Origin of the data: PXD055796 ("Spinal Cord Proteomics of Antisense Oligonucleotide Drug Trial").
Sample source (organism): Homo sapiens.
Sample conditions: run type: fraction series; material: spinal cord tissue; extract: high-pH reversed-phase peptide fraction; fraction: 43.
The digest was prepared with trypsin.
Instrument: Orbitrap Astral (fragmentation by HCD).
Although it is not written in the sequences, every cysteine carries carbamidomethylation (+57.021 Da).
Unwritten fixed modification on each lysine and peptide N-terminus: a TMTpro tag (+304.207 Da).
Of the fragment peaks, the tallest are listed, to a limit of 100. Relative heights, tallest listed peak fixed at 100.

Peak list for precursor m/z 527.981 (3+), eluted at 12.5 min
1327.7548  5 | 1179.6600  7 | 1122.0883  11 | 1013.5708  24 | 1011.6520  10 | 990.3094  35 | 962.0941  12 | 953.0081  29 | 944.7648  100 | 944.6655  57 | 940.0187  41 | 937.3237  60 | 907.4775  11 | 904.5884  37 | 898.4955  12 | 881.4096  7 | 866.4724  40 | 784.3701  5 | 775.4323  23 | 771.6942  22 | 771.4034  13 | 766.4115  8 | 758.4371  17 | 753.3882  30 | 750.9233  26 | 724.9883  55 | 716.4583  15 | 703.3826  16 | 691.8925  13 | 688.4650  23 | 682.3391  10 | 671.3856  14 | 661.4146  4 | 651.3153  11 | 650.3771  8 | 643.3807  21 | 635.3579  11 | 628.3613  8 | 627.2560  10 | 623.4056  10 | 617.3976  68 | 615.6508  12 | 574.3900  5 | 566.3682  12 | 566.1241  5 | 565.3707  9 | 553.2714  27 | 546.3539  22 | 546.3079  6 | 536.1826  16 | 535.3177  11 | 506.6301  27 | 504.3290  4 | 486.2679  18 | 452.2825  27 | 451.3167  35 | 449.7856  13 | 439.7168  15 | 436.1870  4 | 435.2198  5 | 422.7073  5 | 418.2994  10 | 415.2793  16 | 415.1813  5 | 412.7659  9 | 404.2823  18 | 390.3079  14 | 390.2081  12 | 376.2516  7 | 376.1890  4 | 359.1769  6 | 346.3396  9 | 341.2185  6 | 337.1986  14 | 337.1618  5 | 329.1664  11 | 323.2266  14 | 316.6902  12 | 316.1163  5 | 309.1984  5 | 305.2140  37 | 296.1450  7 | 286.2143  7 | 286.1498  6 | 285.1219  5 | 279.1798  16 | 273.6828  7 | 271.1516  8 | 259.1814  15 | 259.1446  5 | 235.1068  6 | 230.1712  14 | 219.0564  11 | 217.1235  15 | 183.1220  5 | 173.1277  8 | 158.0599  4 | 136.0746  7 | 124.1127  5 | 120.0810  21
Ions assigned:
390.21,y4
553.27,y5
753.39,y7
866.47,y8
418.30,b1
546.35,b2
617.40,b3
716.46,b4
1011.65,b7-H2O
390.31,a1
688.47,a4
136.07,Y immonium
305.21,tag ion
Rank 1: IQAVLSLYASGR - near certain, 99%
PTMs: only the fixed ones
Intensity explained: 20%
Bonds covered: 7 of 11
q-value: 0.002
Specificity: one end was not made by the enzyme
Order not shown by the fragments: S6-L7, A9-R12